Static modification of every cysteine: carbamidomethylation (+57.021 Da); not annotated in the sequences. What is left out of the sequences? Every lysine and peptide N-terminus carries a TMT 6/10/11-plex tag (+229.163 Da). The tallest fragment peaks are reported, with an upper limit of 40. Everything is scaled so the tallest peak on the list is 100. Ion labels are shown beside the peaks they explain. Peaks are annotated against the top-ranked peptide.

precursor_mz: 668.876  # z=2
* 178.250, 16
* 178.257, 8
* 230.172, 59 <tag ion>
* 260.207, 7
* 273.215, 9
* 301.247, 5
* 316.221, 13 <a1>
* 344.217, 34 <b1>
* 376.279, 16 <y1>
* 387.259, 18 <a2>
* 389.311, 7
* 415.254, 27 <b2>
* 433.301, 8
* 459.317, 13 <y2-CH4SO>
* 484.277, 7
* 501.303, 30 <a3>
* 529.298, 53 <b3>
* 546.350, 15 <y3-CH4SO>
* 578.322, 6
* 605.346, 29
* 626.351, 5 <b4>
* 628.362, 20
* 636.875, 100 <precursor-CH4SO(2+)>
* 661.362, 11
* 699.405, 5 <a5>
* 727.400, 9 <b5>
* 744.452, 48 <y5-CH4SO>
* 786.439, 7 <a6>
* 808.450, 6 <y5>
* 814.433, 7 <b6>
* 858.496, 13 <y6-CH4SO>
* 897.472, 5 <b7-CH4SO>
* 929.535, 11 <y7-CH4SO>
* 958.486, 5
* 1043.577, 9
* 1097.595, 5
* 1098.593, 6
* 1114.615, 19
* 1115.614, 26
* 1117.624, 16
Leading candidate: NANPTSM[Oxidation]K
Reliability: 0.99
Calculated mass: 1335.7222 Da
Matched intensity: 69%
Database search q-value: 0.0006
Protein: UDP-N-acetylmuramoyl-tripeptide--D-alanyl-D-alanine ligase (murF, B8FT60)
Protein positions: 358-365
Taxon: Desulfitobacterium hafniense

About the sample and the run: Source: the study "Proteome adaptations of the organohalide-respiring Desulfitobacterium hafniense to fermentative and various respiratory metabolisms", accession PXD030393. The origin of the sample is Desulfitobacterium hafniense DCB-2. Conditions of this sample: strain: DCB-2; material: cells; extract: OFF-Gel peptide fraction; fraction: 12. Digestion protease: trypsin. The fragmentation method was HCD, and the measurements were made on Orbitrap Fusion Lumos.